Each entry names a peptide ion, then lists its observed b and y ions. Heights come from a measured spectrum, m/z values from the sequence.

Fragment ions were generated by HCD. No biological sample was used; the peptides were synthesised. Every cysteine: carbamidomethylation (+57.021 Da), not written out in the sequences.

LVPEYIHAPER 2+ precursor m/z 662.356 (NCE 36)
- 175.119|32 <y1>
- 213.160|5 <b2>
- 305.159|26 <y5^2>
- 361.701|3 <y6^2>
- 401.214|28 <y3>
- 443.233|12 <y7^2>
- 472.251|54 <y4>
- 507.754|12 <y8^2>
- 556.280|42 <y9^2>
- 609.310|100 <y5>
- 722.394|35 <y6>
- 885.458|54 <y7>
- 1014.500|24 <y8>
- 1111.553|65 <y9>

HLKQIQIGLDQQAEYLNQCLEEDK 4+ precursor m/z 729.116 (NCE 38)
- 127.087|12 <b3^3>
- 147.113|45 <y1>
- 251.150|40 <b2>
- 262.140|43 <y2>
- 374.727|11 <b6^2>
- 391.182|28 <y3>
- 431.269|14 <b7^2>
- 459.780|28 <b8^2>
- 468.265|17 <b12^3>
- 516.322|24 <b9^2>
- 520.225|34 <y4>
- 573.835|100 <b10^2>
- 620.388|18 <b5>
- 633.309|29 <y5>
- 637.864|44 <b11^2>
- 701.894|27 <b12^2>
- 737.412|17 <b13^2>
- 748.446|28 <b6>
- 793.340|30 <y6>
- 801.934|23 <b14^2>
- 861.531|25 <b7>
- 883.465|12 <b15^2>
- 918.552|12 <b8>
- 1035.441|42 <y8>
- 1146.663|17 <b10>
- 1148.525|21 <y9>
- 1440.631|11 <y11>

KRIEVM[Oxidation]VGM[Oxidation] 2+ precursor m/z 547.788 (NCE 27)
- 166.053|81 <y1>
- 223.075|100 <y2>
- 285.203|5 <b2>
- 322.143|34 <y3>
- 387.221|23 <b6^2>
- 398.287|3 <b3>
- 436.755|31 <b7^2>
- 465.266|30 <b8^2>
- 469.179|15 <y4>
- 527.330|19 <b4>
- 568.247|7 <y5>
- 626.398|31 <b5>
- 697.290|1 <y6>
- 773.434|53 <b6>
- 810.374|3 <y7>
- 872.502|70 <b7>
- 929.524|64 <b8>
- 966.475|3 <y8>

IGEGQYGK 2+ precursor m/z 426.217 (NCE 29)
- 147.113|5 <y1>
- 171.113|13 <b2>
- 204.134|6 <y2>
- 367.198|14 <y3>
- 552.278|17 <y5>
- 681.320|19 <y6>
- 738.342|100 <y7>

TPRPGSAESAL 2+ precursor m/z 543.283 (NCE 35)
- 132.102|76 <y1>
- 203.139|50 <y2>
- 290.171|6 <y3>
- 298.661|5 <b6^2>
- 334.180|20 <b7^2>
- 355.209|26 <b3>
- 398.701|37 <b8^2>
- 419.214|4 <y4>
- 442.217|39 <b9^2>
- 477.736|8 <b10^2>
- 509.283|6 <b5>
- 596.315|29 <b6>
- 667.352|70 <b7>
- 731.357|3 <y8>
- 796.395|100 <b8>
- 883.427|66 <b9>
- 887.458|3 <y9>
- 954.464|42 <b10>
- 984.511|3 <y10>

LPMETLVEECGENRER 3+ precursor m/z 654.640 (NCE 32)
- 175.119|47 <y1>
- 211.144|19 <b2>
- 342.185|5 <b3>
- 460.704|6 <y7^2>
- 471.227|3 <b4>
- 525.225|7 <y8^2>
- 574.306|4 <y4>
- 589.746|12 <y9^2>
- 639.281|31 <y10^2>
- 695.823|25 <y11^2>
- 746.346|45 <y12^2>
- 810.868|92 <y13^2>
- 876.388|100 <y14^2>
- 924.914|36 <y15^2>